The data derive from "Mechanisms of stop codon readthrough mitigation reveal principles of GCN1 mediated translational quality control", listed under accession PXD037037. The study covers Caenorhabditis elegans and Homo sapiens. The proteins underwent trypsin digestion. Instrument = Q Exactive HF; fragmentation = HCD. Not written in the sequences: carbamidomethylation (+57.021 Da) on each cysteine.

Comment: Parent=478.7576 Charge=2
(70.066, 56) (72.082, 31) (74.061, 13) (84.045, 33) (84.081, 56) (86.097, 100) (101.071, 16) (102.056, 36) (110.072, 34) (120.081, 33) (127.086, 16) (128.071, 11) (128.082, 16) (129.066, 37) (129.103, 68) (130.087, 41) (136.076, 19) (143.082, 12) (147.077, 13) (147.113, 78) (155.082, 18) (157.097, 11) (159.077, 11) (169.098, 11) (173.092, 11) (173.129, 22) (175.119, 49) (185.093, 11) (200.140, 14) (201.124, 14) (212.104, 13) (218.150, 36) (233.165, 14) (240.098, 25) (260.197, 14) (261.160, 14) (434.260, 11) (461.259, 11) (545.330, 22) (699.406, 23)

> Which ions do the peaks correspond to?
[(70.066, "immonium P"), (74.061, "immonium T"), (84.045, "immonium E-18"), (84.081, "immonium K-17"), (86.097, "immonium L/I"), (101.071, "immonium Q"), (102.056, "a1"), (129.103, "y1-18"), (130.087, "y1-17"), (147.113, "y1"), (240.098, "b2-18"), (260.197, "y2"), (545.330, "y5"), (699.406, "y7")]

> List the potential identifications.
EQGPPSTIK, 98%

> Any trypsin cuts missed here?
None were missed.

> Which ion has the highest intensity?
The signal at m/z 86.097 is annotated immonium L/I: the immonium ion of leucine or isoleucine.